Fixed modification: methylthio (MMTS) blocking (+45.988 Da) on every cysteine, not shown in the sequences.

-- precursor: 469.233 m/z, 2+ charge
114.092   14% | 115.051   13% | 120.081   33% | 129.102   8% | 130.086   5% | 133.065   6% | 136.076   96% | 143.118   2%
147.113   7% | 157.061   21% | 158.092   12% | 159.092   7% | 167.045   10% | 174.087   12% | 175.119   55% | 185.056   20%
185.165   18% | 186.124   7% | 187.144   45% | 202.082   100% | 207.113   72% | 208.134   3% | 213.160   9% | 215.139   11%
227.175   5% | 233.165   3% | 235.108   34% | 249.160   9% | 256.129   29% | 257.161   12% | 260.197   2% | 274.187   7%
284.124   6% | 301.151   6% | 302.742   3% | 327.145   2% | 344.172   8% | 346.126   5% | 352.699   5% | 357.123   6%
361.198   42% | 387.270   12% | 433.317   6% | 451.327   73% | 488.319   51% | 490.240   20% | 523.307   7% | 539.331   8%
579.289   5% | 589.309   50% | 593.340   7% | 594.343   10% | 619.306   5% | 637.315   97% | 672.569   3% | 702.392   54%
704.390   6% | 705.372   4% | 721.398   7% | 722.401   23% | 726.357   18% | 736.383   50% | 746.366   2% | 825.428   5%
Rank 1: SNVCTLVR
Posterior probability: 99%
PTMs: only the fixed ones | Matched intensity: 34% | Bonds covered: 6 of 7 | Taxon: Homo sapiens | Neutral mass: 936.451 Da | Residues whose order the peaks leave open: S1-N2
Fragment assignments:
114.092   14% "n/a" | 115.051   13% "n/a" | 120.081   33% "n/a" | 129.102   8% "n/a" | 130.086   5% "n/a" | 133.065   6% "n/a" | 136.076   96% "n/a" | 143.118   2% "n/a"
147.113   7% "n/a" | 157.061   21% "n/a" | 158.092   12% "y1-NH3" | 159.092   7% "n/a" | 167.045   10% "n/a" | 174.087   12% "a2" | 175.119   55% "y1" | 185.056   20% "b2-NH3"
185.165   18% "n/a" | 186.124   7% "n/a" | 187.144   45% "n/a" | 202.082   100% "b2" | 207.113   72% "n/a" | 208.134   3% "n/a" | 213.160   9% "n/a" | 215.139   11% "n/a"
227.175   5% "n/a" | 233.165   3% "n/a" | 235.108   34% "n/a" | 249.160   9% "n/a" | 256.129   29% "n/a" | 257.161   12% "y2-NH3" | 260.197   2% "n/a" | 274.187   7% "y2"
284.124   6% "b3-NH3" | 301.151   6% "b3" | 302.742   3% "n/a" | 327.145   2% "n/a" | 344.172   8% "n/a" | 346.126   5% "n/a" | 352.699   5% "n/a" | 357.123   6% "n/a"
361.198   42% "n/a" | 387.270   12% "y3" | 433.317   6% "n/a" | 451.327   73% "n/a" | 488.319   51% "y4" | 490.240   20% "n/a" | 523.307   7% "n/a" | 539.331   8% "n/a"
579.289   5% "n/a" | 589.309   50% "n/a" | 593.340   7% "n/a" | 594.343   10% "n/a" | 619.306   5% "y5-H2O" | 637.315   97% "y5" | 672.569   3% "n/a" | 702.392   54% "n/a"
704.390   6% "n/a" | 705.372   4% "n/a" | 721.398   7% "n/a" | 722.401   23% "n/a" | 726.357   18% "n/a" | 736.383   50% "y6" | 746.366   2% "n/a" | 825.428   5% "n/a"

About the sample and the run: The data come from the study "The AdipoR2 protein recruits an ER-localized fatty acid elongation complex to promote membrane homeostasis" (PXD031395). Organisms in this study: Caenorhabditis elegans and Homo sapiens. Protease for the digest: trypsin. These are HCD spectra.